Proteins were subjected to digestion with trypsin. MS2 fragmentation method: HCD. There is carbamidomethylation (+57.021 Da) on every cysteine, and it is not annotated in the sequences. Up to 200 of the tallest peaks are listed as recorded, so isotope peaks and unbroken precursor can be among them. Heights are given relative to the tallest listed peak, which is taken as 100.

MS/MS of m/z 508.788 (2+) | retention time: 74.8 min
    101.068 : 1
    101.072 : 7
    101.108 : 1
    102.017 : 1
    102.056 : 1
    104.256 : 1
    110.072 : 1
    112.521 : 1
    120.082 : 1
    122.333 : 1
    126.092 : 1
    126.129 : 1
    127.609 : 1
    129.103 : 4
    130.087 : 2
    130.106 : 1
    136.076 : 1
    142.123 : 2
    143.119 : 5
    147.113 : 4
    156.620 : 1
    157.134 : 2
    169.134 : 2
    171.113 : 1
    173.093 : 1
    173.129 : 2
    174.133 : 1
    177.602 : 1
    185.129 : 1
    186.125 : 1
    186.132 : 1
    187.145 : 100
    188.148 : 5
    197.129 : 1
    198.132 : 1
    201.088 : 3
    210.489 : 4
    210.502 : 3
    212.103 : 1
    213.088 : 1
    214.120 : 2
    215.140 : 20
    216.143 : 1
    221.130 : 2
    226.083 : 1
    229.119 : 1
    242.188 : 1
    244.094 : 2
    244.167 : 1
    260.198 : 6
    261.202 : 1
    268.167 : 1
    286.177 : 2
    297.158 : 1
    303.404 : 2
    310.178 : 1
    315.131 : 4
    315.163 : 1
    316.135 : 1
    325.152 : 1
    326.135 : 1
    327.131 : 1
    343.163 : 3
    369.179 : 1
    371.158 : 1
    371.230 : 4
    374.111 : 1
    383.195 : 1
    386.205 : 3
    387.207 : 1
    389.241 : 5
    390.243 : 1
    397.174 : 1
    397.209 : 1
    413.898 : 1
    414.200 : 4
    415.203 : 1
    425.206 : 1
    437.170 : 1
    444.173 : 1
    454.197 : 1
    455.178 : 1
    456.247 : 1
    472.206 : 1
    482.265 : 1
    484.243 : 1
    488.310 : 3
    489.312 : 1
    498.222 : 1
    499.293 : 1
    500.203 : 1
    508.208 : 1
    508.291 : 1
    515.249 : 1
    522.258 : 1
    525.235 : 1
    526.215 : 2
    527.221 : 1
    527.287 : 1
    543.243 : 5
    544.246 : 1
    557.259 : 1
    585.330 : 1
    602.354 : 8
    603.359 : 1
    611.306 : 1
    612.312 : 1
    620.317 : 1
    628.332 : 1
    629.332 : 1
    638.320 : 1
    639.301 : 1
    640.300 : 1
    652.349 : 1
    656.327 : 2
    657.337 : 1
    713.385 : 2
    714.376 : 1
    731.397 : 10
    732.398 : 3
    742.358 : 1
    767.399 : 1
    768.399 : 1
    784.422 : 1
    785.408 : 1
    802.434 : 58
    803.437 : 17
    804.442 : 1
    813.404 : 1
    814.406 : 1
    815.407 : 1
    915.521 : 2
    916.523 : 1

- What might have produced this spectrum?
  TLAENVELK 99%

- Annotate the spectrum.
  147.113 y1, 260.198 y2, 389.241 y3, 488.310 y4, 602.354 y5, 731.397 y6, 802.434 y7, 915.521 y8, 215.140 b2, 286.177 b3, 628.332 b6, 129.103 y1-H2O, 130.087 y1-NH3, 242.188 y2-H2O, 371.230 y3-H2O, 585.330 y5-NH3, 713.385 y6-H2O, 714.376 y6-NH3, 784.422 y7-H2O, 785.408 y7-NH3, 197.129 b2-H2O, 268.167 b3-H2O, 397.209 b4-H2O, 611.306 b6-NH3, 187.145 a2, 157.134 internal LA-CO, 173.093 internal AE-CO, 185.129 internal LA, 186.125 internal NV-CO, 201.088 internal AE, 214.120 internal NV, 226.083 internal EN-H2O, 229.119 internal VE, 244.094 internal EN, 315.131 internal AEN, 325.152 internal ENV-H2O, 343.163 internal ENV, 414.200 internal AENV, 456.247 internal NVEL, 472.206 internal ENVE, 101.108 Imm-K, 102.056 Imm-E, 130.106 y1-H2O M+1, 186.132 internal LA M+1, 188.148 a2 M+1, 216.143 b2 M+1, 261.202 y2 M+1, 316.135 internal AEN M+1, 390.243 y3 M+1, 415.203 internal AENV M+1, 489.312 y4 M+1, 603.359 y5 M+1, 612.312 b6-NH3 M+1, 629.332 b6 M+1, 732.398 y6 M+1, 803.437 y7 M+1, 804.442 y7 M+2, 916.523 y8 M+1

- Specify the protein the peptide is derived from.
  Serine hydroxymethyltransferase (Shmt, Q9W457), residues 504 to 512.

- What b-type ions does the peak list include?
  b2, b3 and b6.

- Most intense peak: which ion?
  Peak m/z 187.145 -> a2: the first 2 residues (TL), charge 1+, minus CO.